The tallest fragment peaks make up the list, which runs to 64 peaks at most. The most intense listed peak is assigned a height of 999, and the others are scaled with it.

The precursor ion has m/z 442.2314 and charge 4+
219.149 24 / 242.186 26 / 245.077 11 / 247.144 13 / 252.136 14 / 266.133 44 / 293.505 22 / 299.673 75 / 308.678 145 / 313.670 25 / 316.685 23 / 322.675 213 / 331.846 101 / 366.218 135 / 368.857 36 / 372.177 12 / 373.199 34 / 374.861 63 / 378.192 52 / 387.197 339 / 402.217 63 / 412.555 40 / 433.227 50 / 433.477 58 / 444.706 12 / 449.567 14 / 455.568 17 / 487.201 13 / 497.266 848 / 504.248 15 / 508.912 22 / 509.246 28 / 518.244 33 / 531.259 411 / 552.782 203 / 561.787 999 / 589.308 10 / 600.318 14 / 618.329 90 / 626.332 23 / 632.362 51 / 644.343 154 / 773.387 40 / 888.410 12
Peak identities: 561.787 is y9^2+; 497.266 is y8^2+; 531.259 is b4; 387.197 is b6^2+; 322.675 is b5^2+; 552.782 is y9-H2O^2+; 644.343 is b5; 366.218 is y6^2+; 331.846 is y8^3+; 618.329 is y10^2+; 402.217 is b3; 374.861 is y9^3+; 378.192 is b6-H2O^2+; 632.362 is y5; 266.133 is b4^2+; 773.387 is b6; 412.555 is y10^3+; 518.244 is b8^2+; 509.246 is y12^3+ iso1; 242.186 is b2; 313.670 is b5-H2O^2+; 219.149 is FV-CO internal; 626.332 is b5-H2O; 316.685 is y5^2+; 293.505 is y7^3+; 508.912 is y12^3+; 455.568 is y11^3+; 247.144 is FV internal; 487.201 is ELED internal; 372.177 is ELE internal; 888.410 is b7; 444.706 is b7^2+; 245.077 is ED internal; 589.308 is precursor^3+
Sequences that fit:
#1 KLC(+57.02)ELEDFVEDLKK [99%]
Modifications: carbamidomethylation on C3; Precursor error: -0.2 ppm; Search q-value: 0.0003; Residues whose order the peaks leave open: K1-L2, E10-K14

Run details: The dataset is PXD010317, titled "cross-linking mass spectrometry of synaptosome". Organism: Mus musculus. Enzyme used for proteolysis: trypsin. The peptide ions were fragmented by CID; the mass spectrometer was LTQ Orbitrap Elite.